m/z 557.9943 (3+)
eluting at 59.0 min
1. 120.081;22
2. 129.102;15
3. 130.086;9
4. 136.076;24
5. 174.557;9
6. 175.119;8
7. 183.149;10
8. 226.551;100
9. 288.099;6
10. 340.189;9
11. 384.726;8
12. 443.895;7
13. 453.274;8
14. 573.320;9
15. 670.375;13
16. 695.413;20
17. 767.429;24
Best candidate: KNPELLPLPPPSEIK - high
Modifications: none
Molecular formula: C78H130N18O22
Share of listed intensity explained: 33%
Bond coverage: 4 of 14
Protein: arginine--tRNA ligase (FOMPIDRAFT_1119011, S8FVF7)
Observed mass: 1670.961 Da
Annotation:
1. 120.081;22 [unknown]
2. 129.102;15 [y1-H2O]
3. 130.086;9 [y1-NH3]
4. 136.076;24 [unknown]
5. 174.557;9 [unknown]
6. 175.119;8 [unknown]
7. 183.149;10 [unknown]
8. 226.551;100 [unknown]
9. 288.099;6 [unknown]
10. 340.189;9 [unknown]
11. 384.726;8 [unknown]
12. 443.895;7 [unknown]
13. 453.274;8 [b8 2+]
14. 573.320;9 [y5]
15. 670.375;13 [y6]
16. 695.413;20 [b6]
17. 767.429;24 [y7]

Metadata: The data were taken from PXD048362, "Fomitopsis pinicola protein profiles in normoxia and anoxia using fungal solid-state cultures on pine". Sample organism: Fomitopsis pinicola. The protease used was trypsin. The spectra were recorded on Orbitrap Exploris 480.